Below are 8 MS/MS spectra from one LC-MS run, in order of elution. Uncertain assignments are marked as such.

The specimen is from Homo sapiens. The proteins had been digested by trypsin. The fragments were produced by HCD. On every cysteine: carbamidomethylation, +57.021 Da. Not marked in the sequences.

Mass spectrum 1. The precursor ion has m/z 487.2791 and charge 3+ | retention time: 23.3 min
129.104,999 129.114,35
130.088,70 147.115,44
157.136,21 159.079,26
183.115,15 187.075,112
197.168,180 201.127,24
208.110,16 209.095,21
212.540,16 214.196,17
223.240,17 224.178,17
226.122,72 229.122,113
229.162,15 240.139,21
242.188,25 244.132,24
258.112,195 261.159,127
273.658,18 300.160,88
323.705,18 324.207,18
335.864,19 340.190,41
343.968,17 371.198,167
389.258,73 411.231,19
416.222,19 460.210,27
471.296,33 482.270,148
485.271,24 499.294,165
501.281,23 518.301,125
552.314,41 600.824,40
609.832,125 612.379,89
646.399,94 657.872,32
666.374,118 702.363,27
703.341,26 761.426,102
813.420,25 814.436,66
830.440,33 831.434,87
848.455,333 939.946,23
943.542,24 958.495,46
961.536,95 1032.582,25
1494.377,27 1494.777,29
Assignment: KIDAAISDKEKNK (confidence 0.99)
Interpreted peaks:
| m/z | ion |
|---|---|
| 147.115 | y(1) |
| 261.159 | y(2) |
| 389.258 | y(3) |
| 518.301 | y(4) |
| 646.399 | y(5) |
| 323.705 | y(5)^2 |
| 761.426 | y(6) |
| 848.455 | y(7) |
| 961.536 | y(8) |
| 1032.582 | y(9) |
| 552.314 | y(10)^2 |
| 609.832 | y(11)^2 |
| 666.374 | y(12)^2 |
| 242.188 | b(2) |
| 499.294 | b(5) |
| 612.379 | b(6) |
| 814.436 | b(8) |
| 129.104 | y(1)-H2O |
| 130.088 | y(1)-NH3 |
| 244.132 | y(2)-NH3 |
| 501.281 | y(4)-NH3 |
| 830.440 | y(7)-H2O |
| 831.434 | y(7)-NH3 |
| 416.222 | y(7)-NH3^2 |
| 943.542 | y(8)-H2O |
| 600.824 | y(11)-H2O^2 |
| 224.178 | b(2)-H2O |
| 340.190 | b(3)-NH3 |
| 411.231 | b(4)-NH3 |
| 482.270 | b(5)-NH3 |
| 214.196 | a(2) |
| 471.296 | a(5) |
| 159.079 | int. DA-CO |
| 183.115 | int. IS-H2O |
| 187.075 | int. DA |
| 201.127 | int. IS |
| 229.122 | int. ID |
| 258.112 | int. DAA |
| 300.160 | int. IDA |
| 371.198 | int. IDAA |
| 460.210 | int. SDKE |

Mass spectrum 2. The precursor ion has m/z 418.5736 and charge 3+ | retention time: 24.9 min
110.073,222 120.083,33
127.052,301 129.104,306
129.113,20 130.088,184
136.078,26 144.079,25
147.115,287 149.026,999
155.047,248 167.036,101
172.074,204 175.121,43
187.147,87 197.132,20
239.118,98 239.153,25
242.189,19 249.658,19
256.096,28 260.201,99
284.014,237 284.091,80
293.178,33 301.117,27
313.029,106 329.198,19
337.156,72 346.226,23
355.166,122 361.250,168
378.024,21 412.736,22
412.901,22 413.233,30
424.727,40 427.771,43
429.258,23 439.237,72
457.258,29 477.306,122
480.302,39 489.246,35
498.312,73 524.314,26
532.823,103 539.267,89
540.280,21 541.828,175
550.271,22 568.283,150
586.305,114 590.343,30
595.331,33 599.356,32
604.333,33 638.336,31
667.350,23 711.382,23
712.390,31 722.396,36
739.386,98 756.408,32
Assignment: [+43.0058]-KEVPAVPETLK (confidence 0.35)
Interpreted peaks:
| m/z | ion |
|---|---|
| 147.115 | y(1) |
| 260.201 | y(2) |
| 361.250 | y(3) |
| 130.088 | y(1)-NH3 |
| 489.246 | b(9)-NH3^2 |
| 412.901 | precursor-NH3^3 |
| 413.233 | precursor-NH3^3 13C |

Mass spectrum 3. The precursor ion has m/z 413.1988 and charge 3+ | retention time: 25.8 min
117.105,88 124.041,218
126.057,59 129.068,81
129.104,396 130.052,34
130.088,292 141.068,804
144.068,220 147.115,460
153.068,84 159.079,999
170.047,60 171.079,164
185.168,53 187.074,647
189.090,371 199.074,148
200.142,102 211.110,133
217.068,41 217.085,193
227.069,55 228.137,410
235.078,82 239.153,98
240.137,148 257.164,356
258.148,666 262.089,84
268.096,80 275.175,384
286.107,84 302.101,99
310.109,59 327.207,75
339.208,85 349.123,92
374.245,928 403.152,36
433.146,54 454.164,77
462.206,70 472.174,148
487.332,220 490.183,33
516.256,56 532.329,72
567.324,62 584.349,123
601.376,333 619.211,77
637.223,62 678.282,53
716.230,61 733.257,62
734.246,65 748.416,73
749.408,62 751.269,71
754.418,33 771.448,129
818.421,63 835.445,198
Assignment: GEDTSM[+15.9949]NLVQK (confidence 0.99)
Interpreted peaks:
| m/z | ion |
|---|---|
| 147.115 | y(1) |
| 275.175 | y(2) |
| 374.245 | y(3) |
| 487.332 | y(4) |
| 601.376 | y(5) |
| 748.416 | y(6) |
| 835.445 | y(7) |
| 187.074 | b(2) |
| 302.101 | b(3) |
| 403.152 | b(4) |
| 490.183 | b(5) |
| 637.223 | b(6) |
| 751.269 | b(7) |
| 129.104 | y(1)-H2O |
| 130.088 | y(1)-NH3 |
| 257.164 | y(2)-H2O |
| 258.148 | y(2)-NH3 |
| 584.349 | y(5)-NH3 |
| 771.448 | y(7)-CH4SO |
| 818.421 | y(7)-NH3 |
| 472.174 | b(5)-H2O |
| 619.211 | b(6)-H2O |
| 733.257 | b(7)-H2O |
| 734.246 | b(7)-NH3 |
| 159.079 | a(2) |
| 171.079 | int. TS-H2O |
| 189.090 | int. TS |
| 199.074 | int. DT-H2O |
| 200.142 | int. NL-CO |
| 217.068 | int. SM[+15.9949]-H2O |
| 217.085 | int. DT |
| 228.137 | int. NL |
| 235.078 | int. SM[+15.9949] |
| 262.089 | int. M[+15.9949]N |
| 327.207 | int. NLV |
| 349.123 | int. SM[+15.9949]N |
| 462.206 | int. SM[+15.9949]NL |

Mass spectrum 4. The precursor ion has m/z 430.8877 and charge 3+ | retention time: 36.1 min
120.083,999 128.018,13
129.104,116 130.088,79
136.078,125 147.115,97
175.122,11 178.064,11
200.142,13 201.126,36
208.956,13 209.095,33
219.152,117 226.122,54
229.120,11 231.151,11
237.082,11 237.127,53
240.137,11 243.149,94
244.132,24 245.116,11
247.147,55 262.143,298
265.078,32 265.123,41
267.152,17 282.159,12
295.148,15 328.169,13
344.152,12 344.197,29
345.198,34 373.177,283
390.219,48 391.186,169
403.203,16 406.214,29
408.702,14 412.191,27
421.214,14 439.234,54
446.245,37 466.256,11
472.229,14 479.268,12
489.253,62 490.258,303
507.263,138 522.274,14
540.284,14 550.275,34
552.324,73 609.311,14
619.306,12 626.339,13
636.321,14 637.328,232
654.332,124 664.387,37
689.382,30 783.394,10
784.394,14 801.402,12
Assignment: NKTYFFVEDK (confidence 0.99)
Interpreted peaks:
| m/z | ion |
|---|---|
| 147.115 | y(1) |
| 262.143 | y(2) |
| 391.186 | y(3) |
| 490.258 | y(4) |
| 637.328 | y(5) |
| 784.394 | y(6) |
| 243.149 | b(2) |
| 344.197 | b(3) |
| 507.263 | b(4) |
| 654.332 | b(5) |
| 801.402 | b(6) |
| 129.104 | y(1)-H2O |
| 130.088 | y(1)-NH3 |
| 244.132 | y(2)-H2O |
| 245.116 | y(2)-NH3 |
| 373.177 | y(3)-H2O |
| 226.122 | b(2)-NH3 |
| 489.253 | b(4)-H2O |
| 636.321 | b(5)-H2O |
| 783.394 | b(6)-H2O |
| 479.268 | a(4) |
| 626.339 | a(5) |
| 201.126 | int. VE-CO |
| 219.152 | int. FV-CO |
| 229.120 | int. VE |
| 237.127 | int. TY-CO |
| 247.147 | int. FV |
| 265.123 | int. TY |
| 267.152 | int. FF-CO |
| 295.148 | int. FF |
| 344.152 | int. VED |
| 412.191 | int. TYF |
| 120.083 | imm. F |
| 136.078 | imm. Y |

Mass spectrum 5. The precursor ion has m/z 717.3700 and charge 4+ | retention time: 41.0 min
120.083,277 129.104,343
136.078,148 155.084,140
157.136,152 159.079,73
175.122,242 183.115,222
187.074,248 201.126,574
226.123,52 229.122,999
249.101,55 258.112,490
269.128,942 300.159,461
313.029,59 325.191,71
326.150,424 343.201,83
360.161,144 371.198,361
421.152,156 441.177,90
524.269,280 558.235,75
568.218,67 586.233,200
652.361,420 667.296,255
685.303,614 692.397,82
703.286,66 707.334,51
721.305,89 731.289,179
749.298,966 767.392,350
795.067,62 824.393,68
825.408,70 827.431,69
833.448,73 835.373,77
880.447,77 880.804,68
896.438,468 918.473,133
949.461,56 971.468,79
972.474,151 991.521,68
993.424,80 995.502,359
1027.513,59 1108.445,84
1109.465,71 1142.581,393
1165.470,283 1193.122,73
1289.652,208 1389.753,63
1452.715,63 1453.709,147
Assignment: IDAAISDKEKNKTYFFVEDKYWR (confidence 0.99)
Interpreted peaks:
| m/z | ion |
|---|---|
| 175.122 | y(1) |
| 524.269 | y(3) |
| 652.361 | y(4) |
| 767.392 | y(5) |
| 896.438 | y(6) |
| 995.502 | y(7) |
| 1142.581 | y(8) |
| 1289.652 | y(9) |
| 1452.715 | y(10) |
| 795.067 | y(18)^3 |
| 918.473 | y(22)^3 |
| 229.122 | b(2) |
| 300.159 | b(3) |
| 371.198 | b(4) |
| 201.126 | a(2) |
| 343.201 | a(4) |
| 159.079 | int. DA-CO |
| 187.074 | int. DA |
| 258.112 | int. DAA |
| 120.083 | imm. F |
| 136.078 | imm. Y |

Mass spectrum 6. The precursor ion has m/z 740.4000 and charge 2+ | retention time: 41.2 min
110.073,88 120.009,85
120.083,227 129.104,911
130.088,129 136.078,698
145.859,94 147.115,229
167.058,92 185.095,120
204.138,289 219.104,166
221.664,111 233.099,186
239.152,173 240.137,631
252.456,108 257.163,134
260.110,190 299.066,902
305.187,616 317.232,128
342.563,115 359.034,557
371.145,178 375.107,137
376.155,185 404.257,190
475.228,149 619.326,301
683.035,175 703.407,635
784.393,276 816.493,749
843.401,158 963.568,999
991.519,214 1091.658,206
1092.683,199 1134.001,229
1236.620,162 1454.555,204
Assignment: EMQKFLGLEVTGK (confidence 0.90)
Interpreted peaks:
| m/z | ion |
|---|---|
| 147.115 | y(1) |
| 204.138 | y(2) |
| 305.187 | y(3) |
| 404.257 | y(4) |
| 703.407 | y(7) |
| 816.493 | y(8) |
| 963.568 | y(9) |
| 1091.658 | y(10) |
| 129.104 | y(1)-H2O |
| 130.088 | y(1)-NH3 |
| 371.145 | b(3)-H2O |
| 233.099 | a(2) |
| 120.083 | imm. F |

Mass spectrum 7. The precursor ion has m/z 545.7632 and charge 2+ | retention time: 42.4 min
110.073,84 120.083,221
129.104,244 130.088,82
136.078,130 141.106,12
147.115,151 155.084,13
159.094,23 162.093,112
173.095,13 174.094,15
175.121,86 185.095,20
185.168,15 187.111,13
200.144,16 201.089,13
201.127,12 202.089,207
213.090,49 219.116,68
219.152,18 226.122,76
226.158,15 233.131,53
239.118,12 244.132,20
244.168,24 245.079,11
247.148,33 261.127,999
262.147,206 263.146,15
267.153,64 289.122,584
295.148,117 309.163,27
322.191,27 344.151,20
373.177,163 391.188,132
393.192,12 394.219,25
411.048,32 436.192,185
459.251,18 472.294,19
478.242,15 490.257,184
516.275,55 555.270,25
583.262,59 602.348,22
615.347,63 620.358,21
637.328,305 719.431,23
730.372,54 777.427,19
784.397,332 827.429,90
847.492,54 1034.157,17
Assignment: [+42.0106]-TYFFVEDK (confidence 0.99)
Interpreted peaks:
| m/z | ion |
|---|---|
| 147.115 | y(1) |
| 262.147 | y(2) |
| 391.188 | y(3) |
| 490.257 | y(4) |
| 637.328 | y(5) |
| 784.397 | y(6) |
| 129.104 | y(1)-H2O |
| 130.088 | y(1)-NH3 |
| 244.132 | y(2)-H2O |
| 373.177 | y(3)-H2O |
| 289.122 | b(2)-H2O |
| 436.192 | b(3)-H2O |
| 583.262 | b(4)-H2O |
| 219.152 | int. FV-CO |
| 245.079 | int. ED |
| 247.148 | int. FV |
| 267.153 | int. FF-CO |
| 295.148 | int. FF |
| 344.151 | int. VED |
| 394.219 | int. FFV |
| 120.083 | imm. F |
| 136.078 | imm. Y |

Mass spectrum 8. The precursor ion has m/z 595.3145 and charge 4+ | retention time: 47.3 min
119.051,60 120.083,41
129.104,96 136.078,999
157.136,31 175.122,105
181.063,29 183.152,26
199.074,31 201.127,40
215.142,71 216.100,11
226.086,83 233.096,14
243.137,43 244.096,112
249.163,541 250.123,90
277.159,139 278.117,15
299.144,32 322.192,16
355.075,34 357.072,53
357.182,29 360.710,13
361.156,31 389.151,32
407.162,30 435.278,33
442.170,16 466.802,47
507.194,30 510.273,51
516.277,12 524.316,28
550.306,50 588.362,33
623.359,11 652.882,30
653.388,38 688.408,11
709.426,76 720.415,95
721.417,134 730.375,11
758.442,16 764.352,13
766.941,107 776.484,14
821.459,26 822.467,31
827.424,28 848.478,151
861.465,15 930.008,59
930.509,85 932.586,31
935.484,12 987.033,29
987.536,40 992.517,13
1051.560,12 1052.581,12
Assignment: YLENYYDLKKDVKQ[+0.9840]FVRR (confidence 0.90)
Interpreted peaks:
| m/z | ion |
|---|---|
| 175.122 | y(1) |
| 652.882 | y(10)^2 |
| 709.426 | y(11)^2 |
| 766.941 | y(12)^2 |
| 848.478 | y(13)^2 |
| 930.008 | y(14)^2 |
| 987.033 | y(15)^2 |
| 1051.560 | y(16)^2 |
| 277.159 | b(2) |
| 516.277 | y(8)-NH3^2 |
| 758.442 | y(12)-NH3^2 |
| 249.163 | a(2) |
| 120.083 | imm. F |
| 136.078 | imm. Y |
| 653.388 | y(10)^2 13C |
| 930.509 | y(14)^2 13C |
| 987.536 | y(15)^2 13C |